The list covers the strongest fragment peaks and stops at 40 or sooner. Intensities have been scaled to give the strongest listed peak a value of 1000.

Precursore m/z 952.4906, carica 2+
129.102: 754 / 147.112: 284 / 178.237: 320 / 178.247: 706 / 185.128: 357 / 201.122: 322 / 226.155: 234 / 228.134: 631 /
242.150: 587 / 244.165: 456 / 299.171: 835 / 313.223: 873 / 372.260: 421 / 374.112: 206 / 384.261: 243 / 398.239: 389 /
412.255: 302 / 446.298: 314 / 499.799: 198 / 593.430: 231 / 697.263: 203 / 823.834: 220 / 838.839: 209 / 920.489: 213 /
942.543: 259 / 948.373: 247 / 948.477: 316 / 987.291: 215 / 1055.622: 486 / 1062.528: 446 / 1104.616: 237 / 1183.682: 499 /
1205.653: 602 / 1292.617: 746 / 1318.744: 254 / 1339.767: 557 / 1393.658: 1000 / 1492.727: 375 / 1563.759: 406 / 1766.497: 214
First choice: IAGVAVTSE[+14.0157]NC[+57.0215]NDLSVIK [90%]
Molecular formula: C80H138N22O29S
Calculated mass: 1902.9721 Da
Precursor mass error: -2.9 ppm
Backbone bonds with an ion: 10 of 17
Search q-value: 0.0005
Precursor neutral mass: 1902.967 Da
Marked peaks: 129.102 is y1-H2O | 147.112 is y1 | 185.128 is b2 | 228.134 is internal-AGV | 242.150 is b3 | 299.171 is internal-AGVA | 384.261 is a5 | 412.255 is b5 | 446.298 is y4 | 948.477 is y8 | 1062.528 is y9 | 1292.617 is y11 | 1393.658 is y12 | 1492.727 is y13 | 1563.759 is y14

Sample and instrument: The sample was sourced from Prevotella intermedia ATCC 25611 = DSM 20706. Experimental condition: strain: ATCC 25611; medium: brain-heart infusion and tryptic soy broth with hemin, vitamin K and cysteine; time: 24 h growth. The enzyme used for digestion was trypsin. Spectra were recorded on Orbitrap Fusion Lumos using HCD fragmentation.